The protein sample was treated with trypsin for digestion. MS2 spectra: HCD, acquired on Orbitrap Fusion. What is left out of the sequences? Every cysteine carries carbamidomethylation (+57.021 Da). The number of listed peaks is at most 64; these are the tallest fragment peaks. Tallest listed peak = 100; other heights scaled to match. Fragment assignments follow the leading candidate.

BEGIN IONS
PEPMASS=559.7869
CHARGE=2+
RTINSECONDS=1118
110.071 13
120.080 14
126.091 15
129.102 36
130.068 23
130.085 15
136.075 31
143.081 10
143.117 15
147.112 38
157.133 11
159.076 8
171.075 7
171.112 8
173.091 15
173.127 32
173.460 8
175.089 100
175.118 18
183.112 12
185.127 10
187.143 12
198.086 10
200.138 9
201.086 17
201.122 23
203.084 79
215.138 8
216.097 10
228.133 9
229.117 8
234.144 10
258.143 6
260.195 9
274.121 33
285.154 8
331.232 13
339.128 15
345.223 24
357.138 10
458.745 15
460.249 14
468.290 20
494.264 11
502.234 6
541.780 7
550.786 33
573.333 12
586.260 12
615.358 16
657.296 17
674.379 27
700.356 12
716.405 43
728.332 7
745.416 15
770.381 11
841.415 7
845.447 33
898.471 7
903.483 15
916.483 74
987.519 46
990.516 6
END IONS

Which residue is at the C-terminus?
Lysine (K).

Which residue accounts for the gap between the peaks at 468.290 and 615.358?
The difference is 147.068, which corresponds to phenylalanine (F), residue mass 147.068.

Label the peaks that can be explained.
147.112 y_1, 260.195 y_2, 331.232 y_3, 468.290 y_4, 615.358 y_5, 716.405 y_6, 845.447 y_7, 916.483 y_8, 458.745 y_8 2+, 987.519 y_9, 494.264 y_9 2+, 203.084 b_2, 274.121 b_3, 129.102 y_1-H2O, 130.085 y_1-NH3, 898.471 y_8-H2O, 175.089 a_2, 143.081 int. AA, 157.133 int. AL-CO, 173.091 int. AE-CO, 185.127 int. AL, 201.086 int. AE, 110.071 imm(H), 120.080 imm(F)

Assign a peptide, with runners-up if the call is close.
1) MAAETFHALK | secure, 99%

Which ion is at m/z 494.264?
The signal at m/z 494.264 corresponds to y_9 2+, namely the last 9 residues (AAETFHALK), charge 2+.

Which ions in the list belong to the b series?
b2 and b3.